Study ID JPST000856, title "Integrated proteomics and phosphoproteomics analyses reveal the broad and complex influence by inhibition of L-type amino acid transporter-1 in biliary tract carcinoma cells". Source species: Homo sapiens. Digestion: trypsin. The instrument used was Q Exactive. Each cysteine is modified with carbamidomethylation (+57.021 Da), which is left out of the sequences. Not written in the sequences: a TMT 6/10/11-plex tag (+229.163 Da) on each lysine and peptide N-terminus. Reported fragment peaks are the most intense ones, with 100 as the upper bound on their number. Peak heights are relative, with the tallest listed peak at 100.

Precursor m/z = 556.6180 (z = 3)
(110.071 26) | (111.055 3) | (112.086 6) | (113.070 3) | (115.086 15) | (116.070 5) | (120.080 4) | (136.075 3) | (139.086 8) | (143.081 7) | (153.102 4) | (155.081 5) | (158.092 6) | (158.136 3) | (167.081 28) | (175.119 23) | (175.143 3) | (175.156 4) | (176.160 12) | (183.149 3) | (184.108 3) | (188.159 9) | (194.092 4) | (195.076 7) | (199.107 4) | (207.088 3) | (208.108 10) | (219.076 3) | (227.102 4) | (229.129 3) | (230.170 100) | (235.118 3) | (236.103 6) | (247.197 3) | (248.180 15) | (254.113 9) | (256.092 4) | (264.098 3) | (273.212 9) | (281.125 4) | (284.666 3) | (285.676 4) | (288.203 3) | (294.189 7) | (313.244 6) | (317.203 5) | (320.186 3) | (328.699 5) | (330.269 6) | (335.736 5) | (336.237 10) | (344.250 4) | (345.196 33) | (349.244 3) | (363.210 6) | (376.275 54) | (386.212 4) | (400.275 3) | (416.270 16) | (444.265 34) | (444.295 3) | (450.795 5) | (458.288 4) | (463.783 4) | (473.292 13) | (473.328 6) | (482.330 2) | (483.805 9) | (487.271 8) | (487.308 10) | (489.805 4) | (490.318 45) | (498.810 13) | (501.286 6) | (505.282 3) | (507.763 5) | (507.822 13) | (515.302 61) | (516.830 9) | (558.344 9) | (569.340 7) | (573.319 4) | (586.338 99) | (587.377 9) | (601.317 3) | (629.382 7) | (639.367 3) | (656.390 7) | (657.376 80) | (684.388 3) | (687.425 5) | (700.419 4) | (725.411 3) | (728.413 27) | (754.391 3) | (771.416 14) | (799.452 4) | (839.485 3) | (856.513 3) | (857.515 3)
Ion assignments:
230.17: cleaved tag
586.34: b4
657.38: b5
515.30: b3
376.28: y1
490.32: y2
444.27: b2
345.20: b1
728.41: b6
416.27: a2
115.09: internal AA-CO
771.42: y5-H3PO4
473.29: y2-NH3
487.31: a3
558.34: a4
656.39: y4-H3PO4
143.08: internal AA
294.19: y3++
629.38: a5
328.70: y4-H3PO4++
317.20: a1
386.21: y5-H3PO4++
700.42: a6
799.45: b7
285.68: y3-NH3++
639.37: b5-H2O
Best hit: DVAAAAADS(ph)PNK - confident, 99%
Modifications: phosphorylation on S9 | Chemical formula: C62[13C]8H117N16[15N]2O26P | Calculated mass: 1666.8333 Da | Matched intensity: 60% | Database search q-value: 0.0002 | Taxon: Homo sapiens | Precursor neutral mass: 1666.832 Da